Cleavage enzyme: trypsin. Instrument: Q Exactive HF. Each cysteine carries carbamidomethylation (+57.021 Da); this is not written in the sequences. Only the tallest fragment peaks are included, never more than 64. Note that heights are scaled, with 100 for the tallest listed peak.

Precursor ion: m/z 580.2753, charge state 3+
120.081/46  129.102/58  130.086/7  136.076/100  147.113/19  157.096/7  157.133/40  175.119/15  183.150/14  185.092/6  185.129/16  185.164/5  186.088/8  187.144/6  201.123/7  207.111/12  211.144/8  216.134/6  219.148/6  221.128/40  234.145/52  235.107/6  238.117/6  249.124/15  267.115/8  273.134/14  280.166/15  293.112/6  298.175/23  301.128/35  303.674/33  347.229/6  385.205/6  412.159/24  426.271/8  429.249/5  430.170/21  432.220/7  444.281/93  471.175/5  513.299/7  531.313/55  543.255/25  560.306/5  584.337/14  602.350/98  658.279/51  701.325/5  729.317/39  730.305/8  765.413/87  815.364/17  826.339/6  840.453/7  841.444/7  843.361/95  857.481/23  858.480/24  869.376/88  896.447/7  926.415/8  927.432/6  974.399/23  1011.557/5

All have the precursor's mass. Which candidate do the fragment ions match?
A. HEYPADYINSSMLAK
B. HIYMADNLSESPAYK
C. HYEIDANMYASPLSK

Candidate C: HYEIDANMYASPLSK. How many b and y ions match? 2 for A, 2 for B and 15 for C.

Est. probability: 0.99
Ion assignments: y1-H2O at 129.102, y1-NH3 at 130.086, Imm-Y at 136.076, y1 at 147.113, internal-SP-CO at 157.096, internal-PL-CO at 183.150, internal-SP at 185.092, internal-AN at 186.088, internal-LS at 201.123, internal-YA-CO at 207.111, internal-PL at 211.144, y2-H2O at 216.134, y2 at 234.145, internal-YA at 235.107, a2 at 273.134, internal-SPL-H2O at 280.166, internal-YE at 293.112, internal-SPL at 298.175, b2 at 301.128, y3 at 347.229, internal-SPLS at 385.205, b3-H2O at 412.159, y4-H2O at 426.271, b3 at 430.170, y4 at 444.281, y5-H2O at 513.299, y5 at 531.313, b4 at 543.255, y6-H2O at 584.337, y6 at 602.350, b5 at 658.279, a6 at 701.325, b6 at 729.317, y7 at 765.413, a7 at 815.364, b7-NH3 at 826.339, b7 at 843.361, y8 at 896.447, b8 at 974.399